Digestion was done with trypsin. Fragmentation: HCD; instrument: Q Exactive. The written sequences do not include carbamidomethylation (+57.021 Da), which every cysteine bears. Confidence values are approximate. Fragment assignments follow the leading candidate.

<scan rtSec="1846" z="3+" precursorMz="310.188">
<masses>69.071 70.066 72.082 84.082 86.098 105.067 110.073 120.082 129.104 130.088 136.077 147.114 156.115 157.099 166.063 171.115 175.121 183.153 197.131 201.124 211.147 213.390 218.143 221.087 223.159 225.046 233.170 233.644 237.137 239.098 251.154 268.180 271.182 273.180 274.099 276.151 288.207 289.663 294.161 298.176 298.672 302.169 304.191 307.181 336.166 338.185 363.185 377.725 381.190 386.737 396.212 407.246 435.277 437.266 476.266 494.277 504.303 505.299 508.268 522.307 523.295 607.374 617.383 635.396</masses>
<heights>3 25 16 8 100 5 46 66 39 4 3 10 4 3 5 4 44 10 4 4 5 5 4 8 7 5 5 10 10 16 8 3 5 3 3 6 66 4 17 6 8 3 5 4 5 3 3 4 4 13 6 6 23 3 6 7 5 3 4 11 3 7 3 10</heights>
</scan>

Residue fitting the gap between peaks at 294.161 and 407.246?
Between the peaks lies a gap of 113.085, matching leucine or isoleucine (L/I), for which the residue mass is 113.084.

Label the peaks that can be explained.
* 175.121 = y1 +R
* 288.207 = y2 +I
* 435.277 = y3 +F
* 218.143 = y3++
* 522.307 = y4 +S
* 635.396 = y5 +L
* 157.099 = b2 +GV
* 294.161 = b3 +H
* 407.246 = b4 +L
* 494.277 = b5 +S
* 271.182 = y2-NH3
* 504.303 = y4-H2O
* 617.383 = y5-H2O
* 377.725 = y6-H2O++
* 276.151 = b3-H2O
* 476.266 = b5-H2O
* 129.104 = a2
* 201.124 = internal-LS
* 223.159 = internal-HL-CO
* 237.137 = internal-VH
* 251.154 = internal-HL
* 338.185 = internal-HLS
* 72.082 = imm(V)
* 86.098 = imm(L/I)
* 110.073 = imm(H)
* 120.082 = imm(F)

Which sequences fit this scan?
  GVHLSFIR, secure